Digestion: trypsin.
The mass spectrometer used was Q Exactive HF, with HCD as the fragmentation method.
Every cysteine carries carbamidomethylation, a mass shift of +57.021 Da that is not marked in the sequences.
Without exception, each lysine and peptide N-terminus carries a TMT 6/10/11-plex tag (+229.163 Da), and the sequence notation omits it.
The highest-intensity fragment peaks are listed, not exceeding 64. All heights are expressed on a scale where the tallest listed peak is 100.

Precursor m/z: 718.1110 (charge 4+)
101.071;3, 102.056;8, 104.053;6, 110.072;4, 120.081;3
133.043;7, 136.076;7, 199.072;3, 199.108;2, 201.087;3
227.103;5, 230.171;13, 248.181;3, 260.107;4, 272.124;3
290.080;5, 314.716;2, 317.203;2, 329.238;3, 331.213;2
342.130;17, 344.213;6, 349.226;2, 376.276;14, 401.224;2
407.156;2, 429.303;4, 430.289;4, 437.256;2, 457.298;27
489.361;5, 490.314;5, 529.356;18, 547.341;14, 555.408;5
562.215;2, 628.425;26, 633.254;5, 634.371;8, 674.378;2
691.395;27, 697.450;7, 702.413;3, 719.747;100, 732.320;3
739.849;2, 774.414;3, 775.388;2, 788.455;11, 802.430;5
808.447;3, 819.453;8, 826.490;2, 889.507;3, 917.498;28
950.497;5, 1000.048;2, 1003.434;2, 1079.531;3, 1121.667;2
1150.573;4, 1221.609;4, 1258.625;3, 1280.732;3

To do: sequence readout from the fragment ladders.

With a charge of 4+, the precursor at m/z 718.1110 amounts to 2868.415 Da as a neutral molecule.

y ions read from the C-terminal end; the starting point is water plus a proton (19.018):
y1 376.276: +357.258 = K(+229.16)
y2 490.314: +114.038 = N
y3 547.341: +57.027 = G
y4 634.371: +87.030 = S
y5 691.395: +57.024 = G
y6 819.453: +128.058 = Q
y7 950.497: +131.044 = M
y8 1079.531: +129.034 = E
y9 1150.573: +71.042 = A
y10 1221.609: +71.036 = A
The gap from the last y ion to the whole peptide (MH+) is 1647.81, which corresponds to an unassigned stretch

From the N-terminus, the b series, with one proton (1.007) as its origin:
b1 329.238: +328.231 = V with the terminal +229.16
b2 430.289: +101.051 = T
b3 529.356: +99.067 = V
b4 628.425: +99.069 = V
b5 788.455: +160.030 = C(+57.02)
b6 917.498: +129.043 = E
b ion 1258.625: +341.127 = an unassigned stretch

b 1258.625 plus y 1221.609 differs from the neutral mass plus two protons by 390.20 = an unassigned stretch

Sequence with mass gaps: VTVVCE{341.127}{390.20}AAEMQGSGNK.

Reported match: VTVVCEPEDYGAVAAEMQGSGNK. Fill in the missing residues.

341.127 = PED (calculated 341.122)
390.20 = YGAV (calculated 390.190)
Its calculated mass is 2868.404 Da, and the precursor gives 2868.415.

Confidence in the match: confident, 99%
Fragment matches: 101.071 is imm Q, 102.056 is imm E, 104.053 is imm M, 133.043 is imm C(cam), 136.076 is imm Y, 199.108 is internal-EP-CO, 201.087 is internal-AE, 227.103 is internal-EP, 230.171 is tag ion, 260.107 is internal-VC, 272.124 is internal-AAE, 290.080 is internal-CE, 329.238 is b1, 342.130 is internal-PED, 376.276 is y1, 401.224 is y6-H2O(2+), 407.156 is internal-DYGA, 430.289 is b2, 490.314 is y2, 529.356 is b3, 547.341 is y3, 562.215 is internal-PEDYG, 628.425 is b4, 633.254 is internal-PEDYGA, 634.371 is y4, 691.395 is y5, 788.455 is b5, 802.430 is y6-NH3, 819.453 is y6, 889.507 is a6, 917.498 is b6, 950.497 is y7, 1079.531 is y8, 1150.573 is y9, 1221.609 is y10, 1258.625 is b9